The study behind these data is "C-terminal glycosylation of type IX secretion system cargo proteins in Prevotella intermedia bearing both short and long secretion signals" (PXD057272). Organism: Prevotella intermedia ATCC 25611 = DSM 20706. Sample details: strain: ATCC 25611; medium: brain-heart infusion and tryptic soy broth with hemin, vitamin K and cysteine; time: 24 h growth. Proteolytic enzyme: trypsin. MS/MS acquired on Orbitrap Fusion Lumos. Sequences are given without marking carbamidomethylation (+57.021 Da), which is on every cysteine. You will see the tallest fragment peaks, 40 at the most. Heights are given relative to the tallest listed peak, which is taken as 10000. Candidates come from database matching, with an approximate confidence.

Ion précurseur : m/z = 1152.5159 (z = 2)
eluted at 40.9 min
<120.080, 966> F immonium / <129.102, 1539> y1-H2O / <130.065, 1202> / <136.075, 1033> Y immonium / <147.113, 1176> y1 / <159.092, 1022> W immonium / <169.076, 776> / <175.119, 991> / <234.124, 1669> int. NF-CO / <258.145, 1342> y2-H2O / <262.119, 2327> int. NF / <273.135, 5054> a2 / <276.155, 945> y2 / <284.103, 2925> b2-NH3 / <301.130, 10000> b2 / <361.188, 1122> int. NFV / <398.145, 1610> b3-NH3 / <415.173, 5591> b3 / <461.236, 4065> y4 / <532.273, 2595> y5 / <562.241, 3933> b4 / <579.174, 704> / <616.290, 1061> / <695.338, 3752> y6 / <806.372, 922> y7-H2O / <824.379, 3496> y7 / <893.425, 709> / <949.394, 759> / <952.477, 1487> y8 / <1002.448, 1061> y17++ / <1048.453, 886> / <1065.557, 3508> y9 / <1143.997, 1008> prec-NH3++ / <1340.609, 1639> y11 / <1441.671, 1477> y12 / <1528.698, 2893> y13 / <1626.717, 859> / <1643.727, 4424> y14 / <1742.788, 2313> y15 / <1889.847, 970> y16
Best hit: NWNFVDSTCDLKEYAGQEK
Match confidence: 99%
Mods: only the fixed ones
Monoisotopic mass: 2303.0165 Da
Precursor mass error: +0.3 ppm
Bonds covered: 15 of 18
Precursor neutral mass: 2303.017 Da
Residues the ladder does not order: N1-W2, C9-D10, G16-Q17